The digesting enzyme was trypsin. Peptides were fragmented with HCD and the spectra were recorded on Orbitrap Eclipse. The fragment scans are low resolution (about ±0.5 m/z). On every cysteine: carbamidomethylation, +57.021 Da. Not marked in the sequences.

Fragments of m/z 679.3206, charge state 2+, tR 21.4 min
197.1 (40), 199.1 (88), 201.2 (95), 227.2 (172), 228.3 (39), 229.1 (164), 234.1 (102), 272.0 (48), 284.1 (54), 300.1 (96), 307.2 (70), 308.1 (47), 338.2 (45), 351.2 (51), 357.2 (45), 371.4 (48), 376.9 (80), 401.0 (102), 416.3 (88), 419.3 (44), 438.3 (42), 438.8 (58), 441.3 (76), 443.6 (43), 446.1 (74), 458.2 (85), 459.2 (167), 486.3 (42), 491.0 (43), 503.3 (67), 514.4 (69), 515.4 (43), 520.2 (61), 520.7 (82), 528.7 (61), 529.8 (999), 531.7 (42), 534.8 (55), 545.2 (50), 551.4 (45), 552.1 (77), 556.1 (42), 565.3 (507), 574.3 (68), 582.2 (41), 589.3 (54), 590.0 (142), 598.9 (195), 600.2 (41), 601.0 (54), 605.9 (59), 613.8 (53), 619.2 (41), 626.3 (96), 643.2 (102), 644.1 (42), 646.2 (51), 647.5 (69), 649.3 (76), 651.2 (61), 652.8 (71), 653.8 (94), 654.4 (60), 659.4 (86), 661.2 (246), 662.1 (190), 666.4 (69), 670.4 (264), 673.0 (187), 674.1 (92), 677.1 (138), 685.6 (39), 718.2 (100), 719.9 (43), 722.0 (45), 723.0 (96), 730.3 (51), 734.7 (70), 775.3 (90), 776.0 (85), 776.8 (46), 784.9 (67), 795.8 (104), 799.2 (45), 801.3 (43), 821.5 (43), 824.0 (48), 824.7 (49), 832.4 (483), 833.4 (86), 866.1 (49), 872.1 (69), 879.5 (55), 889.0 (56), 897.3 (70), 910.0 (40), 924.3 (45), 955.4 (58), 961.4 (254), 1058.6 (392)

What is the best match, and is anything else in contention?
- LDAPEGGGGTSPSGR (very strong)

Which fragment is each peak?
529.8 is y12++, 565.3 is b6-H2O or y13++, 832.4 is y10, 1058.6 is y12, 670.4 is parent-H2O++, 961.4 is y11, 661.2 is y7, 229.1 is b2, 718.2 is y8, 300.1 is b3, 201.2 is a2, 775.3 is y9, 416.3 is y4, 833.4 is y10 M+1, 503.3 is y5, 272.0 is a3, 924.3 is b11-H2O